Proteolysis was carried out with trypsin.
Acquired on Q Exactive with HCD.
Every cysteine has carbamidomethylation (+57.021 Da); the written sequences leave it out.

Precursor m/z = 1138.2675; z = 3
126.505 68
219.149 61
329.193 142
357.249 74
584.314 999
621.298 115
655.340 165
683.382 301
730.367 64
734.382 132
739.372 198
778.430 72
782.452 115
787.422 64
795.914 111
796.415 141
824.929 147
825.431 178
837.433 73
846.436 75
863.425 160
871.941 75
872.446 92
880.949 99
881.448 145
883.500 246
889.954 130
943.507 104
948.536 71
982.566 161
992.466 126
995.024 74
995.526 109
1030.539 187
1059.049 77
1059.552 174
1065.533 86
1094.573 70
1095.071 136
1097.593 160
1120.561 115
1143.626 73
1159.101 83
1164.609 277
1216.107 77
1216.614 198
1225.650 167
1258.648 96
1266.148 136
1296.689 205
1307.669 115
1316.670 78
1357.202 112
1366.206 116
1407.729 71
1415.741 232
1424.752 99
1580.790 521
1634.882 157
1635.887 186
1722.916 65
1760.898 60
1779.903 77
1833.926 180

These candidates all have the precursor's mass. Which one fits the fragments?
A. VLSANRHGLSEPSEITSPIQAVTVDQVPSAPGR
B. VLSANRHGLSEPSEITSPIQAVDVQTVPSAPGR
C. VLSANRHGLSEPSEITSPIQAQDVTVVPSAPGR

Candidate C, VLSANRHGLSEPSEITSPIQAQDVTVVPSAPGR. A count of matched b and y ions gives 17 for A, 17 for B and 22 for C.

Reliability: very strong, 99%
Fragment matches: 329.193 [y3+], 584.314 [y6+], 683.382 [y7+], 730.367 [b14-H2O++], 739.372 [b14++], 778.430 [b7+], 782.452 [y8+], 795.914 [b15++], 796.415 [b15++ isotope], 837.433 [b16-H2O++], 846.436 [b16++], 880.949 [b17-H2O++], 881.448 [b17-NH3++], 883.500 [y9+], 889.954 [b17++], 948.536 [b9+], 982.566 [y10+], 995.024 [b19++], 995.526 [b19++ isotope], 1059.049 [b20++], 1059.552 [b20++ isotope], 1094.573 [b21++], 1095.071 [b21++ isotope], 1097.593 [y11+], 1164.609 [b11+], 1216.107 [b23++], 1216.614 [b23++ isotope], 1225.650 [y12+], 1296.689 [y13+], 1357.202 [b26-NH3++], 1407.729 [y14-NH3+], 1424.752 [y14+], 1634.882 [y16+], 1635.887 [y16+ isotope], 1760.898 [b17-H2O+]